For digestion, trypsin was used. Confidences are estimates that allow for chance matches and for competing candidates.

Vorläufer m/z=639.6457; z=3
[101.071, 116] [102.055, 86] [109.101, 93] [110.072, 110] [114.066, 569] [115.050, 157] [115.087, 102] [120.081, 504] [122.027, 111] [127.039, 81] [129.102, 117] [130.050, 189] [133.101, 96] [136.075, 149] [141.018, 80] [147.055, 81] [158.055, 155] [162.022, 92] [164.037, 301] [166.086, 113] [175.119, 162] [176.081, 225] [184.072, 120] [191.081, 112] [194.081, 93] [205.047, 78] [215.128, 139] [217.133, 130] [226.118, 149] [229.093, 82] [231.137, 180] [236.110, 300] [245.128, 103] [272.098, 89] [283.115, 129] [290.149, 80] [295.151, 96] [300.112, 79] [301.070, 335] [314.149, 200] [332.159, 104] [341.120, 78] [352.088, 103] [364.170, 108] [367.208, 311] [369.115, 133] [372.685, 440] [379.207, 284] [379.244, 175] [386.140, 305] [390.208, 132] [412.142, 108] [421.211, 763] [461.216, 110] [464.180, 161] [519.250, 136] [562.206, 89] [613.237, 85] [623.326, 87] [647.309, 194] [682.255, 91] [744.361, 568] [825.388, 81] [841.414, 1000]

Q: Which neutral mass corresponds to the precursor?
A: Neutral mass = 3 × (m/z − 1.00728) = 1915.915 Da.

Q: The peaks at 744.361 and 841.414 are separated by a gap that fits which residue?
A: For a gap of 97.053, the match is proline (P), with residue mass 97.053.

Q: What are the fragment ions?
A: y1 +R 175.12; y3 +SQ 390.21; y4 +E 519.25; y5 +Q 647.31; y6 +P 744.36; y6 2+ 372.69; y7 +P 841.41; y7 2+ 421.21; b1 +(carb)-N 158.06; b2 +N 272.10; b3 +N 386.14; y6-NH3 2+ 364.17; b3-NH3 369.12; b5-NH3 613.24; internal PF-CO 217.13; internal PQ 226.12; internal NN 229.09; internal PF 245.13; internal PFS-H2O 314.15; internal PFS 332.16; imm Q 101.07; imm E 102.06; imm F 120.08

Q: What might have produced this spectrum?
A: (carb)-NNNPFSFLVPPQESQR - 0.90

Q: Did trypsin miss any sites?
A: None.

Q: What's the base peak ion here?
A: The ion at m/z 841.414 is y7, corresponding to the last 7 residues (PPQESQR), charge 1+.